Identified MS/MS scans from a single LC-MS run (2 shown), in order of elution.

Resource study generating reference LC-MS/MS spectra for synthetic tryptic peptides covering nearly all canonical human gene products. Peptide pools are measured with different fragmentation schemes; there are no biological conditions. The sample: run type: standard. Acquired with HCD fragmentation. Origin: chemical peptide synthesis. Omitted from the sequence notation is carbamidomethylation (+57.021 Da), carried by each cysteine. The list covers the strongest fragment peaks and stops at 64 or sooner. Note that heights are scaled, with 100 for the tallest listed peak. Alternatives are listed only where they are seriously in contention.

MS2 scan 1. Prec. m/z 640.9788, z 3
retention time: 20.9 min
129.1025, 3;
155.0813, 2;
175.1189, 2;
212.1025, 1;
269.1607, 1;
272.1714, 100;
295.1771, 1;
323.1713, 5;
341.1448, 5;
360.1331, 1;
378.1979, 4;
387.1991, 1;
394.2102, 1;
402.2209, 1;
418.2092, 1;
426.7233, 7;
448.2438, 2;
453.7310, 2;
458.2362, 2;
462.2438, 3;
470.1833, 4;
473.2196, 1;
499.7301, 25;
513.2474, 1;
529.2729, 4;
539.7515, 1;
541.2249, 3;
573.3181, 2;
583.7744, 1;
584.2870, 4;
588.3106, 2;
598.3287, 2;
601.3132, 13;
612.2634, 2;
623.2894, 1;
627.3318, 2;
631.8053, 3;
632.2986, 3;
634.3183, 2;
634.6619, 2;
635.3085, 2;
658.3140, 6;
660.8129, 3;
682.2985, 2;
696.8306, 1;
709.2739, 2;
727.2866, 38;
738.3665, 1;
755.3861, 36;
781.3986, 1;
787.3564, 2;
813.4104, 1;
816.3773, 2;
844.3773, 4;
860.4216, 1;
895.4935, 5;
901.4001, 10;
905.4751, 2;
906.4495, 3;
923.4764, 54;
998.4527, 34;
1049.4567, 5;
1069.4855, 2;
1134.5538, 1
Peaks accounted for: 272.1714 [y2], 923.4764 [b9], 755.3861 [b7], 998.4527 [y10], 499.7301 [y10^2], 601.3132 [b5], 901.4001 [y9], 426.7233 [b8^2], 658.3140 [y6], 341.1448 [internal PGGE], 323.1713 [internal APGP], 529.2729 [y5], 378.1979 [b7^2], 844.3773 [y8], 584.2870 [b5-NH3], 906.4495 [b9-NH3], 660.8129 [y14^2], 462.2438 [b9^2], 541.2249 [internal PGGEEA], 175.1189 [y1], 155.0813 [internal PG], 458.2362 [y4], 787.3564 [y7], 635.3085 [precursor-NH3^3], 1069.4855 [y11], 816.3773 [b17-H2O^2], 453.7310 [b9-NH3^2], 573.3181 [a5], 212.1025 [internal PGG], 738.3665 [b7-NH3], 583.7744 [y12^2], 360.1331 [internal CQA], 513.2474 [b4-NH3], 418.2092 [b8-NH3^2], 696.8306 [b14^2], 387.1991 [y3], 473.2196 [internal LCQA], 402.2209 [b3]
Peptide candidates:
* KLCQAPGPAPGGEEAADPR (confidence 0.99)
Calculated mass: 1919.9160 Da
Matched intensity: 80%
Order not shown by the fragments: K1-C3, Q4-A5, P6-G7

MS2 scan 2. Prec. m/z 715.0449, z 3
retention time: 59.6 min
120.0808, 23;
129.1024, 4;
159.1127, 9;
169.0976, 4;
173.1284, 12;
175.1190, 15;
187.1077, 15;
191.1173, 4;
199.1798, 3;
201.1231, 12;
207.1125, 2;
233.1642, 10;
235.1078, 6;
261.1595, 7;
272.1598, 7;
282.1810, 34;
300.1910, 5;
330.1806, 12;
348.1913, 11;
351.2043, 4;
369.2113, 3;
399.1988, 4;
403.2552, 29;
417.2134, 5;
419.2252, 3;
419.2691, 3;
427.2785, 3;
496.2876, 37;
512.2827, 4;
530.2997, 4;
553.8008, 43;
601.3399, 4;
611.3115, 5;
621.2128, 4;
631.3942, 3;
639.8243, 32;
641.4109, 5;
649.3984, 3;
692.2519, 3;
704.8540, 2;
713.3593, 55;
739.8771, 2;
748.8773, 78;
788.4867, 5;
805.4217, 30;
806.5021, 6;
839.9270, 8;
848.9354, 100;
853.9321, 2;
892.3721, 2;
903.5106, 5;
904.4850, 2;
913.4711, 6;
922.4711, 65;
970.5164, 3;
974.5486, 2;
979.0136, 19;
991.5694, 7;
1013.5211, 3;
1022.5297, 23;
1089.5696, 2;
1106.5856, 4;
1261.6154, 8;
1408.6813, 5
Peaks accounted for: 848.9354 [y15^2], 748.8773 [y13^2], 922.4711 [y16^2], 713.3593 [y12^2], 553.8008 [y9^2], 496.2876 [y8^2], 282.1810 [b3-H2O], 639.8243 [y11^2], 805.4217 [y14^2], 403.2552 [y6^2], 120.0808 [F immonium], 1022.5297 [y18^2], 979.0136 [y17^2], 175.1190 [y1], 187.1077 [b2], 330.1806 [internal SLF-H2O], 201.1231 [internal SL], 173.1284 [internal SL-CO], 348.1913 [internal SLF], 233.1642 [internal LF-CO], 159.1127 [a2], 839.9270 [y15-H2O^2], 1261.6154 [y11-NH3], 991.5694 [y8], 261.1595 [internal LF], 272.1598 [internal SLA], 235.1078 [internal FS], 913.4711 [y16-H2O^2], 641.4109 [y5-NH3], 611.3115 [y10^2], 300.1910 [b3], 903.5106 [y7-NH3], 1408.6813 [y12-NH3], 1106.5856 [y9], 169.0976 [b2-H2O], 427.2785 [y3-NH3], 1013.5211 [y18-H2O^2], 904.4850 [b9-H2O], 207.1125 [internal FS-CO], 739.8771 [y13-H2O^2], 1089.5696 [y9-NH3], 974.5486 [y8-NH3]
Peptide candidates:
* VSLFSLAFGDDADFTLLRR (confidence 0.99)
Calculated mass: 2142.1110 Da
Matched intensity: 91%
Order not shown by the fragments: A12-D13, F14-R18